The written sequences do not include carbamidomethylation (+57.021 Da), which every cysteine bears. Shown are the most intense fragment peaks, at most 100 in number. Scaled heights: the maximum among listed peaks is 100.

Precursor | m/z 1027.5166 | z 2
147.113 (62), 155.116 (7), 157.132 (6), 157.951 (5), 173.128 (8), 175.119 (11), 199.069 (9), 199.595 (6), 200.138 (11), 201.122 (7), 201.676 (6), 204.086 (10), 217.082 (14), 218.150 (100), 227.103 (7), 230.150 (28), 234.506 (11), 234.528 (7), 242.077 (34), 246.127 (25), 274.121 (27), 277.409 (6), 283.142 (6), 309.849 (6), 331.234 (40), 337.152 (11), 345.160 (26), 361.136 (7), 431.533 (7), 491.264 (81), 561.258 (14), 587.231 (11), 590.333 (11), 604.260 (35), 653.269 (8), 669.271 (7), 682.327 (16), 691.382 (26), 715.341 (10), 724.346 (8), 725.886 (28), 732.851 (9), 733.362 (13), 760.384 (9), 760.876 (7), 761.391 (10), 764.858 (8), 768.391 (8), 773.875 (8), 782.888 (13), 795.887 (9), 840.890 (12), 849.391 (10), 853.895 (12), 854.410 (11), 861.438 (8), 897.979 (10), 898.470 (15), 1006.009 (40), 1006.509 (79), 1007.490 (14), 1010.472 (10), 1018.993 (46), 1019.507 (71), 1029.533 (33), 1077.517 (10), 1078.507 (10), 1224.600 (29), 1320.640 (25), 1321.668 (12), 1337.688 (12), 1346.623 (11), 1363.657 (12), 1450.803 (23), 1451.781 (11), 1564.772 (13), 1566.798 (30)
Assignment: [Carbamyl]-SETKDLLFRDDTVCLAK
Estimated confidence: confident, 99%
Alternatives: none
Modifications: carbamylation on the N-terminus; Theoretical neutral mass: 2053.0150 Da; Precursor mass error: +1.8 ppm; Share of listed intensity explained: 52%; Protein: Serotransferrin (TF, P02787); Location: 643-659; Measured neutral mass: 2053.019 Da; Residues whose order the peaks leave open: S1-E2, K4-D5, F8-D11
Peak labels:
y2	218.150
y4	491.264
y1	147.113
p-NH3++	1018.993
y3	331.234
b5	604.260
b2-H2O	242.077
y10	1224.600
internal TK	230.150
y12++	725.886
internal CL	274.121
y6	691.382
internal CLA	345.160
internal CL-CO	246.127
b11++	682.327
internal DT	217.082
y11	1337.688
b14-NH3++	853.895
b11	1363.657
b11-NH3	1346.623
y5	590.333
b5-NH3	587.231
y2-H2O	200.138
y15++	897.979
b12++	732.851
internal DT-H2O	199.069
b13-NH3++	773.875
b3	361.136
y2-NH3	201.122

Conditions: The sample was taken from Homo sapiens. Sample details: material: lung tissue; clinical group: lung squamous cell carcinoma tumor; method: label-free LC-MS/MS, Q Exactive, basic reversed-phase fractionation; fraction: bRPLC fraction 04. The enzyme used for digestion was trypsin. Frag. method: HCD.